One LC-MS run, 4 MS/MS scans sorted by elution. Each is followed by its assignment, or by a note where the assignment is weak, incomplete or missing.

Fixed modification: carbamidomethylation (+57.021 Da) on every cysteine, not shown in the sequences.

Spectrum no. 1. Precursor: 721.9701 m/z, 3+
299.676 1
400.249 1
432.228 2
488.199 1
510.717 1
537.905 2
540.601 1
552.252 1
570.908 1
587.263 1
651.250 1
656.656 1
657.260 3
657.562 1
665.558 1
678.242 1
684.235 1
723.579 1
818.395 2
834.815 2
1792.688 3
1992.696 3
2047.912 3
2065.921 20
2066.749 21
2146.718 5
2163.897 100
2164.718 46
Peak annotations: y7+ (818.395) | b3+ (400.249) | b5++ (299.676) | b15+ (1792.688) | b9-H3PO4++ (510.717) | precursor+ (2163.897)
Proposed sequence: RSRPTS[Phospho]EGS[Phospho]DIESTEPQK
Confidence: more likely than not, 65%
Could also be: RSRPT[Phospho]SEGS[Phospho]DIESTEPQK, less likely, 10%; RS[Phospho]RPTSEGS[Phospho]DIESTEPQK, less likely, 5%

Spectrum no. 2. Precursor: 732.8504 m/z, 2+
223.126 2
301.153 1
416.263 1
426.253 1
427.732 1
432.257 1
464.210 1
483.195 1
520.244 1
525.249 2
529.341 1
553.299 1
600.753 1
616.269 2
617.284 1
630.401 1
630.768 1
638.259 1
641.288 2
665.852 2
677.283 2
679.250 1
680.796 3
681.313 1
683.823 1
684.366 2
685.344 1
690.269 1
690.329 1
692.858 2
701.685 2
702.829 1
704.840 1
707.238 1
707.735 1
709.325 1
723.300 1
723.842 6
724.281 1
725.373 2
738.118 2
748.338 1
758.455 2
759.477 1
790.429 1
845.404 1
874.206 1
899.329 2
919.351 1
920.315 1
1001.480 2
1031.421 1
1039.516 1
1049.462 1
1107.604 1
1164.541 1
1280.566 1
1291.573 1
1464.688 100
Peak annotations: y4+ (416.263) | y5+ (529.341) | y6+ (630.401) | y7+ (758.455) | y8+ (1001.480) | y9+ (1164.541) | b3+ (301.153) | b4+ (464.210) | b5+ (707.238) | b8-H2O+ (1031.421) | a5+ (679.250) | precursor-H2O++ (723.842) | precursor+ (1464.688)
Proposed sequence: GKDYY[Phospho]QTLGLAR
Confidence: highly likely, 90%
Modifications: phosphorylation on Y5
Residues whose order the peaks leave open: G1-D3, G9-R12

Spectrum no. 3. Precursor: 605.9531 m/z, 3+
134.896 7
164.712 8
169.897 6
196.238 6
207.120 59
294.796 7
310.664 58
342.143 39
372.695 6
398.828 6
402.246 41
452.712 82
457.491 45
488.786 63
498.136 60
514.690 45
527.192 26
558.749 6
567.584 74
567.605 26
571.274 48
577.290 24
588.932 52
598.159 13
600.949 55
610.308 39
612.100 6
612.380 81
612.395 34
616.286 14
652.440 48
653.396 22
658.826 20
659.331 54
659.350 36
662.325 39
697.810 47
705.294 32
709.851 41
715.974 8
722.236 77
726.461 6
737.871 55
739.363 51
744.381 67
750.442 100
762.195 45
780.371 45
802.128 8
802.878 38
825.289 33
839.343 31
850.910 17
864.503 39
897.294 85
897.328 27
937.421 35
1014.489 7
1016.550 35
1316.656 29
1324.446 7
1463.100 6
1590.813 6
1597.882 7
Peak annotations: y4+ (402.246) | y6+ (612.380) | y9++ (488.786) | y10++ (610.308) | y11+ (1316.656) | y11++ (658.826) | y13++ (737.871) | y15++ (850.910)
Proposed sequence: DPEGTPY[Phospho]INHPIGVAR
Confidence: highly likely, 90%
Modifications: phosphorylation on Y7
Residues whose order the peaks leave open: P2-E3, G4-T5, I8-H10, P11-I12, G13-R16

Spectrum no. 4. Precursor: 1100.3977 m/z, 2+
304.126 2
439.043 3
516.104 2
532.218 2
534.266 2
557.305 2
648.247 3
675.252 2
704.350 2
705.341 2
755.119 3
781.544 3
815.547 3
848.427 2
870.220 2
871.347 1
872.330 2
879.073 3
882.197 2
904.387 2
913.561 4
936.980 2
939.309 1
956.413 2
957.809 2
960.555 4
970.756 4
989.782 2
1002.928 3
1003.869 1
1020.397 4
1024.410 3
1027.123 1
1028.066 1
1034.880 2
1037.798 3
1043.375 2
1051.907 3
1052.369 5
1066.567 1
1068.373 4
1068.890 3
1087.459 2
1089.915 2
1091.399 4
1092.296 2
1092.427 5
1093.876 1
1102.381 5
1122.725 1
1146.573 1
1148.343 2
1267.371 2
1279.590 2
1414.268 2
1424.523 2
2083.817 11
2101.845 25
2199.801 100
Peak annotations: y6+ (704.350) | y7+ (871.347) | y12+ (1424.523) | precursor-H2O++ (1091.399) | precursor+ (2199.801)
Proposed sequence: DSGNWDTS[Phospho]GSELS[Phospho]EGELEK
Confidence: less likely, 30%
Could also be: DSGNWDTSGS[Phospho]ELS[Phospho]EGELEK, less likely, 25%

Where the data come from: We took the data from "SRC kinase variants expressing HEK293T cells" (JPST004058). Sample: Homo sapiens. Experimental condition: strain: HEK293T; material: cell lysate; extract: TiO2 phosphopeptide enrichment. The peptides result from digestion with trypsin.